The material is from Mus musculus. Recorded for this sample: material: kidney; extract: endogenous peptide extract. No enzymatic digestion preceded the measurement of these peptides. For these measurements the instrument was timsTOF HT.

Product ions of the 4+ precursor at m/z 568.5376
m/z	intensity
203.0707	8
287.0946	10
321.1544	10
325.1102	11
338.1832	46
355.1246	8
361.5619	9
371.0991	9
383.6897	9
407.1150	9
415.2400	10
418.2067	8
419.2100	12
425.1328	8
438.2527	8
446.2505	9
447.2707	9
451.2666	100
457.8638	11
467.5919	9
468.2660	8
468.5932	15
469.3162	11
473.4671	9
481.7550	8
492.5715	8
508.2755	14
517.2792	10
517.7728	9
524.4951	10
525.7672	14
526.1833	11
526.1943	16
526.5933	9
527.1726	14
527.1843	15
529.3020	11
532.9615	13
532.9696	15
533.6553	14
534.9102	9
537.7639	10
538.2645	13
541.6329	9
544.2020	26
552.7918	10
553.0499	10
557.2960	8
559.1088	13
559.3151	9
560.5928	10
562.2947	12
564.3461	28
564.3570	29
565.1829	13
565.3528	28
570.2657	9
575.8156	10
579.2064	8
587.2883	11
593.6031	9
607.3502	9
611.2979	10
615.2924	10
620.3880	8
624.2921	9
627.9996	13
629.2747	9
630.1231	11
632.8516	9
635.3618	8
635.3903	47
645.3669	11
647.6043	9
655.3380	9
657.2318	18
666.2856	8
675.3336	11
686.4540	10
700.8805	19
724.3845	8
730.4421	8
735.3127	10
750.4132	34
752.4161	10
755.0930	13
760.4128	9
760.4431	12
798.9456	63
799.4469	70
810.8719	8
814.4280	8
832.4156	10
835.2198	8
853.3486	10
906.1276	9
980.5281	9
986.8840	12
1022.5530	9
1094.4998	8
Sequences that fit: {"QEDNGMPVHLKGGASDALLYR": "fairly confident"}
Elemental formula: C97H155N29O32S
Error: +4.4 ppm
Intensity explained: 39%
Cleavages seen: 9 of 20
From protein: Cytochrome c oxidase subunit 7A2, mitochondrial (Cox7a2, P48771)
Location: 36-56
Organism: Mus musculus
Observed mass: 2270.121 Da
Assignments: 338.1832 y2; 451.2666 y3; 564.3461 y4; 635.3903 y5; 750.4132 y6; 575.8156 y11++; 700.8805 y13++; 467.5919 y13+++; 798.9456 y15++; 532.9696 y15+++; 544.2020 b5; 321.1544 y2-NH3; 355.1246 b3-H2O; 526.1943 b5-H2O; 527.1726 b5-NH3; 657.2318 b6-H2O; 853.3486 b8-H2O; 447.2707 int. PVHL; 799.4469 y15++ isotope